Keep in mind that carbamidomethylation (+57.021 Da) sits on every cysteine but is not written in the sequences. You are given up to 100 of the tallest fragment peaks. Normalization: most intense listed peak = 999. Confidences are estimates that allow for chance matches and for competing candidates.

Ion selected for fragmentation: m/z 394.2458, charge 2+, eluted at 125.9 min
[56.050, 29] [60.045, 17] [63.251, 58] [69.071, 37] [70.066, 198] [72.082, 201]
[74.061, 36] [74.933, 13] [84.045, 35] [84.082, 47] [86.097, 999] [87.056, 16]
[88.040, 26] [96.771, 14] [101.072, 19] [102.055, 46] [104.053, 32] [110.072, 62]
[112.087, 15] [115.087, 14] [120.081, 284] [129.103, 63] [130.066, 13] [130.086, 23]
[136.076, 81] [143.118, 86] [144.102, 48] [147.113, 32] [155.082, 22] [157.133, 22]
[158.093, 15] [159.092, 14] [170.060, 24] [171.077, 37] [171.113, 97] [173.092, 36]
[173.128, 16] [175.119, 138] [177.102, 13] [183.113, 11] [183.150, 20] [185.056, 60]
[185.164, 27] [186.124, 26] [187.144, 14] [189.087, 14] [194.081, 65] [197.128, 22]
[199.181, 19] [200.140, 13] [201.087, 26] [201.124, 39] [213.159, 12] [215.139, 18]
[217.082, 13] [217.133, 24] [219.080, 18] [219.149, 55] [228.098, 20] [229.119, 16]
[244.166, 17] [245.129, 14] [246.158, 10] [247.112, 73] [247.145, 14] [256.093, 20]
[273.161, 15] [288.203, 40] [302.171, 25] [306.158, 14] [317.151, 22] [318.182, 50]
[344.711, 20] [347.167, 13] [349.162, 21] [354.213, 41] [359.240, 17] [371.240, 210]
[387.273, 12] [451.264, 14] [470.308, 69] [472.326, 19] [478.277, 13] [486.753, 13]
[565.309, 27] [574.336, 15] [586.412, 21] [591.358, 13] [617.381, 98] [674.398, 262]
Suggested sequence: IGFVPVR 45%; else LGFVPVR 45%
Mass alone cannot separate the I and L versions.
Observed mass: 786.477 Da
Annotation (best match):
m/z 175.12: y1
m/z 371.24: y3
m/z 470.31: y4
m/z 617.38: y5
m/z 674.40: y6
m/z 171.11: b2
m/z 318.18: b3
m/z 158.09: y1-NH3
m/z 354.21: y3-NH3
m/z 143.12: a2
m/z 197.13: int(VP)
m/z 219.15: int(FV-CO)
m/z 247.15: int(FV)
m/z 70.07: Imm-P
m/z 72.08: Imm-V
m/z 86.10: Imm-L/I
m/z 112.09: Imm-R-NH3
m/z 120.08: Imm-F

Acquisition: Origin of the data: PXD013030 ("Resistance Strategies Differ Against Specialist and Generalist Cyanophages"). Sample conditions: organism: Synechococcus; treatment: cyanophage infection. Peptides were generated by digestion with trypsin. The fragmentation method was HCD, and the measurements were made on Q Exactive.